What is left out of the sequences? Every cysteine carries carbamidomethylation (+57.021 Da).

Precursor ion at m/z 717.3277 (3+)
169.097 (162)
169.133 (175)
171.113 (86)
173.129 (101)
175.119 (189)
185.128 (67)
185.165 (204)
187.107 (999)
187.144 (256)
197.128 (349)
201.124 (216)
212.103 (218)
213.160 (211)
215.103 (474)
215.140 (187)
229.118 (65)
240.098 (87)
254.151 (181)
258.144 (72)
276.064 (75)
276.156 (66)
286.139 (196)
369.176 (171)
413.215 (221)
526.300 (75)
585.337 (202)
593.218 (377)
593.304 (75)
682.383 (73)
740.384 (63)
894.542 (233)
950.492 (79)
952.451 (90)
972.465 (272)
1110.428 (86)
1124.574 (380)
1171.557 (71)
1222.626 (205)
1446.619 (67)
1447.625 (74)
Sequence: DVATVAFCDAQSTQ[Deamidated]EIHEK
Estimated confidence: 0.90
Modified residues: deamidation on Q14
Precursor error: -1.0 ppm
Matched intensity: 37%
Backbone bonds with an ion: 8 of 18
Species: Homo sapiens
Observed mass: 2148.961 Da
Residues whose order the peaks leave open: D1-V2, T4-F7, C8-D9, A10-Q11, S12-E15, E18-K19
Interpreted peaks: 276.156 is y2 +EK, 413.215 is y3 +H, 526.300 is y4 +I, 972.465 is y8, 1171.557 is y10 +AQ, 1446.619 is y12 +CD, 215.103 is b2 +DV, 286.139 is b3 +A, 369.176 is b4-H2O, 187.107 is a2, 258.144 is a3, 1447.625 is y12 M+1

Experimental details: In terms of species, the sample is from Homo sapiens. Sample conditions: method: SILAC spike-in standard, Q Exactive LC-MS/MS. Protease: trypsin. For these spectra the fragmentation method was HCD.